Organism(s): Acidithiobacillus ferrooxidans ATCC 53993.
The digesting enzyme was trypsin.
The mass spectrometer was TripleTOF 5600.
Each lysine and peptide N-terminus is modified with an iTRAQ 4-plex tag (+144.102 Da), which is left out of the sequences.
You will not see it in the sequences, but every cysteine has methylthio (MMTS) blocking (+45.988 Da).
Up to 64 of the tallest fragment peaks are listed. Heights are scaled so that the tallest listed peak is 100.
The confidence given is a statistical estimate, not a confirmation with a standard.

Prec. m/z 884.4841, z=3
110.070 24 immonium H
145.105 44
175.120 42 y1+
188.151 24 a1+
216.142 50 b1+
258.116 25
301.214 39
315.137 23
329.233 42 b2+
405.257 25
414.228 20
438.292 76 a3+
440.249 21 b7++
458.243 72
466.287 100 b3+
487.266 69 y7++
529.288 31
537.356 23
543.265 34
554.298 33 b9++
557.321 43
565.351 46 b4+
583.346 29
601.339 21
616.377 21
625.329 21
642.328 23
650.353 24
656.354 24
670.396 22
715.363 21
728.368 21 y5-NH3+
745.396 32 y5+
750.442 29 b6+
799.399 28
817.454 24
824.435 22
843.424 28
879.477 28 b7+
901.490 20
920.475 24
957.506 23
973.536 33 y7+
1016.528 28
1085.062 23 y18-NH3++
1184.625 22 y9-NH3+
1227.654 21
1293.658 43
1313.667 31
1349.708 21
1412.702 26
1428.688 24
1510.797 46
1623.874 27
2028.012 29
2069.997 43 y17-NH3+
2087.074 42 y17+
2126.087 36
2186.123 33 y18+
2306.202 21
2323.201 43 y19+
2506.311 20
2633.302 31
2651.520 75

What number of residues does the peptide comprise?
Number of residues: 21.

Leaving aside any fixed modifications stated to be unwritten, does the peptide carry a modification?
No reportable modification.

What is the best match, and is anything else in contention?
ALHVGQEVEVMILDIDEERRR [0.99]

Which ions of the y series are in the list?
y1, y5, y7, y17, y18 and y19.

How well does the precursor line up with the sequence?
The m/z should be 884.4734 in theory, so the error is +12.1 ppm.

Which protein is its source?
30S ribosomal protein S1 (DN052_02460, A0A2W1K5E4), residues 330 to 350 (other genes whose proteins hold it: 1).

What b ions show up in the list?
b1, b2, b3, b4, b6, b7 and b9.